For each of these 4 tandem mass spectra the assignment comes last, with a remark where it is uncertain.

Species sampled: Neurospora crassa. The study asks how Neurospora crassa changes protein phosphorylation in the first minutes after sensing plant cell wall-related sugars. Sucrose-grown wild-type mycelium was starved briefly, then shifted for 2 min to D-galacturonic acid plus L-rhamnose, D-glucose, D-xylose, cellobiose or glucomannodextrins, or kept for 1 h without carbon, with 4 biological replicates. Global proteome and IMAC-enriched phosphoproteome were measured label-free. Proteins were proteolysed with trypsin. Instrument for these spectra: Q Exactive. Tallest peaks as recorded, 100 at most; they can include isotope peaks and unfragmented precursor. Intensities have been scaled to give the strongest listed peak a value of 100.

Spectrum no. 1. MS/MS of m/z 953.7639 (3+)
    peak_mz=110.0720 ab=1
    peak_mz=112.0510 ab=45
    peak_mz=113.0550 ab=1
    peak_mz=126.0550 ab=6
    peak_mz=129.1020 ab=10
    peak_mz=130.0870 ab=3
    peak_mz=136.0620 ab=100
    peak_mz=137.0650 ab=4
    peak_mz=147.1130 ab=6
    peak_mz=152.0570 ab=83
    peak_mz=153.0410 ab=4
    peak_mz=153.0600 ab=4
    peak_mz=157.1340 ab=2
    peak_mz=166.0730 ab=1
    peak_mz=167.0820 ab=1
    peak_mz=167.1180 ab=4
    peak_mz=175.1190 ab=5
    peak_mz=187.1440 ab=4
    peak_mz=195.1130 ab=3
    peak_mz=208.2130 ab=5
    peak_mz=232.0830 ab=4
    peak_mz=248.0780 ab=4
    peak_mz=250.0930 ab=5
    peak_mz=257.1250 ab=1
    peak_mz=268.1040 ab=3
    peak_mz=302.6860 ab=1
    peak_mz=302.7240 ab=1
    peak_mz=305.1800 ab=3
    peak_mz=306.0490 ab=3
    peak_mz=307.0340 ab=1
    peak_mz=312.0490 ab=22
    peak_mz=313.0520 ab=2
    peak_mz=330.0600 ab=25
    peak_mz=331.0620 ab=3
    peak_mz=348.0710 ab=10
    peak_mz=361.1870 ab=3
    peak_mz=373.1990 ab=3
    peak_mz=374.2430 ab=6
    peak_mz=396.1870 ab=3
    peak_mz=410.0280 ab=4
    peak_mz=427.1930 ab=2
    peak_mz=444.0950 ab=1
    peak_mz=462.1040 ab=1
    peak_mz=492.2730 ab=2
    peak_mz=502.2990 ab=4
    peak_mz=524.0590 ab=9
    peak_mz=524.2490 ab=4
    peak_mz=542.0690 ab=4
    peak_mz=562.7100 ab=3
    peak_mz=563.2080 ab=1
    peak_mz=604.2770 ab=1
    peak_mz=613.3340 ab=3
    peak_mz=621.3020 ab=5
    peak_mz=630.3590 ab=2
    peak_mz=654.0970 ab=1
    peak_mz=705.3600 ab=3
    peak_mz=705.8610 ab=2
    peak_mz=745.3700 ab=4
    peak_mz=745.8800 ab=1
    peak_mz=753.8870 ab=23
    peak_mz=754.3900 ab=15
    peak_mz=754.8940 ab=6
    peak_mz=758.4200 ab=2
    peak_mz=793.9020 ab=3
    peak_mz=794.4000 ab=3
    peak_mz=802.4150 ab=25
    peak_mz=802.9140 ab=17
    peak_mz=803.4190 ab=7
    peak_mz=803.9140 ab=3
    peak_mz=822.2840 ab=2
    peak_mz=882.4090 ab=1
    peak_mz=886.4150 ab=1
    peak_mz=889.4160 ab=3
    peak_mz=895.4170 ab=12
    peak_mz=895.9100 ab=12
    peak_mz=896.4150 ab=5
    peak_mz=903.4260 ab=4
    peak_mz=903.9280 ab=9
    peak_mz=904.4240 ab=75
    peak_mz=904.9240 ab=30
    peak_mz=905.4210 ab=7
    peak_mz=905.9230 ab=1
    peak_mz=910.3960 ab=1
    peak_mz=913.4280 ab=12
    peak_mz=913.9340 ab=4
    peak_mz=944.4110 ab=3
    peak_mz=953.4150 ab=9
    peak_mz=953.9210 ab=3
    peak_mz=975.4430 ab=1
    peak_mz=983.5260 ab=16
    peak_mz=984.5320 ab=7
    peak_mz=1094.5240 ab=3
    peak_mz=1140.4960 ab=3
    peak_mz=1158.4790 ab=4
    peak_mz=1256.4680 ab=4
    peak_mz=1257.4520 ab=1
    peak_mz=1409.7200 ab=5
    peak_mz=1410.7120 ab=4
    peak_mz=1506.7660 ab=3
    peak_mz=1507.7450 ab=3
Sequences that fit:
1. TM(+15.99)THT(+79.97)ATSNTNPPPSNQPQQQQGGIK (confidence 40%)
2. TM(+15.99)T(+79.97)HTATSNTNPPPSNQPQQQQGGIK (confidence 30%)
3. T(+79.97)M(+15.99)THTATSNTNPPPSNQPQQQQGGIK (confidence 20%)
The peaks do not settle the modification site.
Species: Neurospora crassa
Annotation (best match): 802.4150: y15^2, 753.8870: y14^2, 802.9140: y15^2 M+1, 983.5260: y9, 754.3900: y14^2 M+1, 129.1020: y1-H2O, 803.4190: y15^2 M+2, 984.5320: y9 M+1, 147.1130: y1, 754.8940: y14^2 M+2, 374.2430: y4, 1409.7200: y13, 1256.4680: b11, 502.2990: y5, 1410.7120: y13 M+1, 745.3700: y14-NH3^2, 1158.4790: b11-H3PO4, 793.9020: y15-NH3^2, 803.9140: y15^2 M+3, 705.3600: y13^2, 1506.7660: y14, 562.7100: b10-H2O^2, 130.0870: y1-NH3, 794.4000: y15-NH3^2 M+1, 613.3340: y6-NH3, 822.2840: b7-H2O, 492.2730: y9^2, 705.8610: y13^2 M+1, 630.3590: y6, 758.4200: y7, 563.2080: b10-H2O^2 M+1, 110.0720: Imm-H

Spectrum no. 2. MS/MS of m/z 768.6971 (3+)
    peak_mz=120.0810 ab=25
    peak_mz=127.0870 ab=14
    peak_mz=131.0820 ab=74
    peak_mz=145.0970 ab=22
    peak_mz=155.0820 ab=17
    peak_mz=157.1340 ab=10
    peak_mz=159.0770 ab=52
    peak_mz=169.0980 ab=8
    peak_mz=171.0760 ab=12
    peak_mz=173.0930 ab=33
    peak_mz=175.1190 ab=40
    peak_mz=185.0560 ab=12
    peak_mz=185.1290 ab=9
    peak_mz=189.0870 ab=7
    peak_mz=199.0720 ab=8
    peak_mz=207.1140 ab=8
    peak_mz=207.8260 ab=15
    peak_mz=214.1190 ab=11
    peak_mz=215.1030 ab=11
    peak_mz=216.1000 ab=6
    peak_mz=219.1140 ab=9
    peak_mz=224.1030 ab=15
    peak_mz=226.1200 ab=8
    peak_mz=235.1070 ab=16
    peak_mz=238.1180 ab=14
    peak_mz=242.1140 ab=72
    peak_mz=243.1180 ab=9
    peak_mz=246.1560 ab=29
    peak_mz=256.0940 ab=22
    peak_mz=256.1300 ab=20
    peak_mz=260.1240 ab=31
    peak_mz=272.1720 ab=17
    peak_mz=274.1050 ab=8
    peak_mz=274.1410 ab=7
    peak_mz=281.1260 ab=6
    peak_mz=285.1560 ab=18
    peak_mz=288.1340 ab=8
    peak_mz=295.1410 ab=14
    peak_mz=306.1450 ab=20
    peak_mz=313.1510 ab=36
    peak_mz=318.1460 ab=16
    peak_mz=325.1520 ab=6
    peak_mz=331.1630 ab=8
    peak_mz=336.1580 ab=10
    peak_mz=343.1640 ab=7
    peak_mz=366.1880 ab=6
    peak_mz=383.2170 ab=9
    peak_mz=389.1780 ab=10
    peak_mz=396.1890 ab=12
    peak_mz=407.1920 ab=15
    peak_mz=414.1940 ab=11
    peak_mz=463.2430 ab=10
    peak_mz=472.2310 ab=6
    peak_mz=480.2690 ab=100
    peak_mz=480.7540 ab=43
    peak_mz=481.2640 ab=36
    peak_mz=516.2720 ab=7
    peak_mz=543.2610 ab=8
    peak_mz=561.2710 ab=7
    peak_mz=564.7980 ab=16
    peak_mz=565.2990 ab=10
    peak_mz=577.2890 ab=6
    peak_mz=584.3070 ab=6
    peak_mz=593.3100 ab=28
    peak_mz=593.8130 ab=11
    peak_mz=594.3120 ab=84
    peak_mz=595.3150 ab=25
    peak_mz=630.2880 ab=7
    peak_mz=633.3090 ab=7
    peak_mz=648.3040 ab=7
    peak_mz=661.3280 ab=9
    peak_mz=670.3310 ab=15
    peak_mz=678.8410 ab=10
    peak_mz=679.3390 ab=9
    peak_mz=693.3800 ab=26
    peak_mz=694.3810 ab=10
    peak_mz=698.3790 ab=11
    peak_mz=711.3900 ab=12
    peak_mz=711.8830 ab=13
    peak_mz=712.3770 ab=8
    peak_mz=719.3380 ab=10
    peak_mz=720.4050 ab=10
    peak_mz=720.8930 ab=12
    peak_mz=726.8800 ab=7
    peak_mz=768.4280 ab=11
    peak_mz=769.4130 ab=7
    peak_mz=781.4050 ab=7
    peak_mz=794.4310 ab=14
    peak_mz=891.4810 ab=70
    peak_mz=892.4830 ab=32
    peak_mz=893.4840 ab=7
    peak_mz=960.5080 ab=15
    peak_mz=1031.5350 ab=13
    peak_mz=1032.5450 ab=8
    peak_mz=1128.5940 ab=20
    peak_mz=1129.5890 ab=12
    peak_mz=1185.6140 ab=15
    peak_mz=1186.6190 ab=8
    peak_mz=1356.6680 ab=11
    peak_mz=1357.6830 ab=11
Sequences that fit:
1. SATATSFAIGNGPAS(+79.97)PTVNPHAR (confidence 99%)
Calculated monoisotopic mass: 2303.0696 Da | Species: Neurospora crassa
Annotation: 480.2690: y4, 594.3120: y5, 131.0820: a2, 242.1140: b3-H2O, 891.4810: y8, 159.0770: b2, 480.7540: y9-H3PO4^2, 175.1190: y1, 313.1510: b4-H2O, 173.0930: int(AT), 892.4830: y8 M+1, 260.1240: b3, 246.1560: y2, 593.3100: y12-H3PO4^2, 693.3800: y6, 120.0810: Imm-F, 595.3150: y5 M+1, 145.0970: int(AT-CO), 256.1300: int(TAT-H2O), 1128.5940: y11-H3PO4, 306.1450: int(SFA), 285.1560: int(IGN), 155.0820: int(GP), 235.1070: int(SF), 318.1460: int(TSF-H2O), 564.7980: y11-H3PO4^2, 407.1920: int(ATSF), 960.5080: y9-H3PO4, 1185.6140: y12-H3PO4, 794.4310: y7, 127.0870: int(GP-CO), 1031.5350: y10-H3PO4, 171.0760: int(TS-H2O), 1129.5890: y11-H3PO4 M+1, 593.8130: y12-H3PO4^2 M+1, 414.1940: b5-H2O, 1356.6680: y14-H3PO4, 214.1190: int(VN), 1357.6830: y14-H3PO4 M+1, 678.8410: y14-H3PO4^2, 336.1580: int(TSF), 565.2990: y11-H3PO4^2 M+1, 719.3380: b8-H2O, 157.1340: int(AI-CO), 694.3810: y6 M+1, 463.2430: y4-NH3, 243.1180: b3-H2O M+1, 383.2170: y3, 219.1140: int(FA), 185.1290: int(AI), 679.3390: y14-H3PO4^2 M+1, 331.1630: b4, 169.0980: int(PA), 1032.5450: y10-H3PO4 M+1, 226.1200: int(GPA), 288.1340: int(SFA-H2O), 207.1140: int(SF-CO), 1186.6190: y12-H3PO4 M+1, 648.3040: b7-H2O, 893.4840: y8 M+2, 189.0870: int(TS), 274.1410: int(TAT), 516.2720: y10-H3PO4^2, 577.2890: y5-NH3, 366.1880: y3-NH3

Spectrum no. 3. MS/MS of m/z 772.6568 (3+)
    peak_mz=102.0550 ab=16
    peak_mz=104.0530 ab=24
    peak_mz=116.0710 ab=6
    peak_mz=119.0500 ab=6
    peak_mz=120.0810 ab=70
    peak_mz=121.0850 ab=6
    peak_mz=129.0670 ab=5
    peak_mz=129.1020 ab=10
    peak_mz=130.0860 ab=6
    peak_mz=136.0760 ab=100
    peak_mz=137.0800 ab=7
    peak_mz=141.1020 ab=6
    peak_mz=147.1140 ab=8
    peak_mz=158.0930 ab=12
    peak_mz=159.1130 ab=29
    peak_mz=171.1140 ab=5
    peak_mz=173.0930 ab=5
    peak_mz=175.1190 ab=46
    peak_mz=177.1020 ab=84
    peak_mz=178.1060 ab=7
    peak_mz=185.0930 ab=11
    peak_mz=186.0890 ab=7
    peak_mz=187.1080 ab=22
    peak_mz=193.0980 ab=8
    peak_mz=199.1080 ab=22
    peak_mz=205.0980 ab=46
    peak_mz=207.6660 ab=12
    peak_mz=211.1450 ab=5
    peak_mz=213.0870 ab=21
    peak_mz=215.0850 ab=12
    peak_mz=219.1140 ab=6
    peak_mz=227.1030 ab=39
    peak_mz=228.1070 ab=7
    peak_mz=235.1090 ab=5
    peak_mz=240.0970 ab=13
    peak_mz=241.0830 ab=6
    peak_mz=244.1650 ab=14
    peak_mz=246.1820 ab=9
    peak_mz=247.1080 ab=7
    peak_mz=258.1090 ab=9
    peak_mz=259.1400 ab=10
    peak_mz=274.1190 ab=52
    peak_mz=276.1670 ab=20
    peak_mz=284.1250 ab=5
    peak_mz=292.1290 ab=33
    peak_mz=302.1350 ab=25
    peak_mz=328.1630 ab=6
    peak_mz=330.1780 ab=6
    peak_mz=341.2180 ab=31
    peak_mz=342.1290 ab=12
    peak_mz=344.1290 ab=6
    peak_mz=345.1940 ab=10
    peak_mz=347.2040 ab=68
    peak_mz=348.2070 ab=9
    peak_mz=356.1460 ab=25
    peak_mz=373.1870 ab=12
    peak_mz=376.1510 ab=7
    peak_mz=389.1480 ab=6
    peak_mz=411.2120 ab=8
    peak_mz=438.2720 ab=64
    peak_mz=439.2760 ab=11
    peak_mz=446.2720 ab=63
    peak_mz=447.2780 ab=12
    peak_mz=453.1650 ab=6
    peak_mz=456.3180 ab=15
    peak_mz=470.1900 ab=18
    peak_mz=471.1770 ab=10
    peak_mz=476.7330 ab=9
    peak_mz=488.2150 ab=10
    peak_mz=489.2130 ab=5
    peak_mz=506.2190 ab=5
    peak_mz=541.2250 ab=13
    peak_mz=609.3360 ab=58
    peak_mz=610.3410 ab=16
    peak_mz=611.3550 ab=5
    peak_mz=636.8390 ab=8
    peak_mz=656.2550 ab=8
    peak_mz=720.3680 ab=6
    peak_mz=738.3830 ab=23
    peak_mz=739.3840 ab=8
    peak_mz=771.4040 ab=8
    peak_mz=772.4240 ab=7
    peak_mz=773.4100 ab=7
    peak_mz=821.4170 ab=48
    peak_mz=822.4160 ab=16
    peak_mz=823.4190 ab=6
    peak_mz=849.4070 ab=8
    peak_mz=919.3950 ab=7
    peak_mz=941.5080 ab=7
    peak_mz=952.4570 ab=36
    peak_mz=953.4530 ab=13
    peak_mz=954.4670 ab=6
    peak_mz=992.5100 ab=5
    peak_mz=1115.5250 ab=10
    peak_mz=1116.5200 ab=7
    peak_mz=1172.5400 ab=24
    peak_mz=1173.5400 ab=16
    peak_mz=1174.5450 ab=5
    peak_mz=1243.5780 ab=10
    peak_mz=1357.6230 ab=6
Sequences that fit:
1. GFSVDPEENAGYMT(+79.97)EYVATR (confidence 99%)
Calculated monoisotopic mass: 2314.9453 Da | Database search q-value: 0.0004 | Species: Neurospora crassa
Annotation: 136.0760: Imm-Y, 177.1020: a2, 120.0810: Imm-F, 347.2040: y3, 446.2720: y4, 609.3360: y5, 274.1190: b3-H2O, 821.4170: y7-H3PO4, 205.0980: b2, 175.1190: y1, 227.1030: int(PE), 952.4570: y8-H3PO4, 292.1290: b3, 159.1130: int(SV-CO), 356.1460: int(PEE), 302.1350: int(SVD), 104.0530: Imm-M, 1172.5400: y10-H3PO4, 738.3830: y6, 187.1080: int(SV), 199.1080: int(PE-CO), 213.0870: int(DP), 276.1670: y2, 470.1900: int(PEEN), 610.3410: y5 M+1, 1173.5400: y10-H3PO4 M+1, 822.4160: y7-H3PO4 M+1, 102.0550: Imm-E, 541.2250: int(PEENA), 953.4530: y8-H3PO4 M+1, 158.0930: y1-NH3, 342.1290: int(DPE), 447.2780: y4 M+1, 373.1870: b4-H2O, 185.0930: int(DP-CO), 259.1400: y2-NH3, 1243.5780: y11-H3PO4, 488.2150: b5-H2O, 1115.5250: y9-H3PO4, 348.2070: y3 M+1, 476.7330: y8-H3PO4^2, 739.3840: y6 M+1, 411.2120: y7-H3PO4^2, 178.1060: a2 M+1, 1116.5200: y9-H3PO4 M+1, 137.0800: Imm-Y M+1, 919.3950: y7, 228.1070: int(PE) M+1, 186.0890: int(NA), 1357.6230: y12-H3PO4, 330.1780: y3-NH3, 720.3680: y6-H2O, 121.0850: Imm-F M+1, 823.4190: y7-H3PO4 M+2, 129.0670: int(AG), 284.1250: int(SVD-H2O), 235.1090: int(FS), 1174.5450: y10-H3PO4 M+2, 173.0930: int(AT), 171.1140: int(VA)

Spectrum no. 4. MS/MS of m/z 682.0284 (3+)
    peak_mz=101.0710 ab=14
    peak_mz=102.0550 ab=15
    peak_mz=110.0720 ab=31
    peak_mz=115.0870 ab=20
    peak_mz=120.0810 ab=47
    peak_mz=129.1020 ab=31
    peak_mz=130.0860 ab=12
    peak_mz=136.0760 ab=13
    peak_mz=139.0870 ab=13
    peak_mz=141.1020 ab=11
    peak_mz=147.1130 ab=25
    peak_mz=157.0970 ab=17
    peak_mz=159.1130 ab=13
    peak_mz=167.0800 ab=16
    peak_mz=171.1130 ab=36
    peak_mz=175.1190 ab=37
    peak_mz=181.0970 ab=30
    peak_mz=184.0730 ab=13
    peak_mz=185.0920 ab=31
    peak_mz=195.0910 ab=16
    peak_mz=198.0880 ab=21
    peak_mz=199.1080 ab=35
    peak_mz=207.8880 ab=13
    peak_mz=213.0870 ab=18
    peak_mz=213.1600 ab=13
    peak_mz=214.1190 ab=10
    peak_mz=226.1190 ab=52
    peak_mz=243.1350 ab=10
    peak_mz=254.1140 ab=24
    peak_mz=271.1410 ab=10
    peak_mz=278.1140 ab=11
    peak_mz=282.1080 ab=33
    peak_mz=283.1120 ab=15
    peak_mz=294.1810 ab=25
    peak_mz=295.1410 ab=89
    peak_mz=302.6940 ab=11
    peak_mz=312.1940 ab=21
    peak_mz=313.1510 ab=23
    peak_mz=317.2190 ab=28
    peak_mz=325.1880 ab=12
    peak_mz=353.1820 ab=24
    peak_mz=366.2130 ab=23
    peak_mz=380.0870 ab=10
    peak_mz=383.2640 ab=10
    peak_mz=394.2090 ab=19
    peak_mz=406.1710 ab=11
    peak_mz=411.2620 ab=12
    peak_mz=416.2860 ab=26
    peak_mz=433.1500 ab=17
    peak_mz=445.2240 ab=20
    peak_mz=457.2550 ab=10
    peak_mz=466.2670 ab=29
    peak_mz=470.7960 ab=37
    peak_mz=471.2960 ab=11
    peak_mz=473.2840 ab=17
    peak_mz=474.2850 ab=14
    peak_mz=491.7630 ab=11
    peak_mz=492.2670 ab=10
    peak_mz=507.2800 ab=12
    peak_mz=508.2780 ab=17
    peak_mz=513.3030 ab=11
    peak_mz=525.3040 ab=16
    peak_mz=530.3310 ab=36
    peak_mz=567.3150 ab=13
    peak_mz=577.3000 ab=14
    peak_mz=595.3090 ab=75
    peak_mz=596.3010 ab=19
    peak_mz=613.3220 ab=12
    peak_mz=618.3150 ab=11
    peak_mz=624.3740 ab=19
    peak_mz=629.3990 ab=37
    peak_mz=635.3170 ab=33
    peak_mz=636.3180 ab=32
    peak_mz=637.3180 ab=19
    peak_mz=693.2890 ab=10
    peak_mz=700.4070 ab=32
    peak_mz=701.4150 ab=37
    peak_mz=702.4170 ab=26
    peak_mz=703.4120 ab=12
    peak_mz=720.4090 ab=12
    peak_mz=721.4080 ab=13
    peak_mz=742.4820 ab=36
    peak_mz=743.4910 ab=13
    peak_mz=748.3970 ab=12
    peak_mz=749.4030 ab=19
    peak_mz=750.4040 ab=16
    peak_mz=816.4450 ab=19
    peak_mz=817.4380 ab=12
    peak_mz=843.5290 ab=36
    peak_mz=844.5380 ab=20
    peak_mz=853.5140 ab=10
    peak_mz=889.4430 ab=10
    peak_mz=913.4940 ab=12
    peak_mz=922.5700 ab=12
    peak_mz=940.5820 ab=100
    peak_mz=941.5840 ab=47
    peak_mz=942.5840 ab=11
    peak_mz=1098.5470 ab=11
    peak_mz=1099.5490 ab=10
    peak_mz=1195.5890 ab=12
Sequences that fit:
1. S(+79.97)PSVLEPQSVPTLVNVGLK (confidence 85%)
2. SPS(+79.97)VLEPQSVPTLVNVGLK (confidence 15%)
The peaks do not settle the modification site.
Calculated monoisotopic mass: 2043.0653 Da | Species: Neurospora crassa
Annotation (best match): 940.5820: y9, 295.1410: int(PQS-H2O), 595.3090: b6-H3PO4, 941.5840: y9 M+1, 470.7960: y9^2, 629.3990: y6, 742.4820: y7, 843.5290: y8, 530.3310: y5, 129.1020: y1-H2O, 466.2670: b5-H3PO4, 317.2190: y3, 416.2860: y4, 147.1130: y1, 294.1810: int(PTL-H2O), 254.1140: b3-H3PO4, 353.1820: b4-H3PO4, 313.1510: int(PQS), 312.1940: int(PTL), 844.5380: y8 M+1, 624.3740: int(PTLVNV), 433.1500: b4-H2O, 525.3040: int(PTLVN), 167.0800: b2-H3PO4, 102.0550: Imm-E, 101.0710: Imm-Q, 743.4910: y7 M+1, 159.1130: y3^2, 411.2620: int(VPTL), 922.5700: y9-H2O, 130.0860: y1-NH3, 471.2960: y9^2 M+1, 942.5840: y9 M+2, 513.3030: y5-NH3, 693.2890: b6, 271.1410: int(NVG)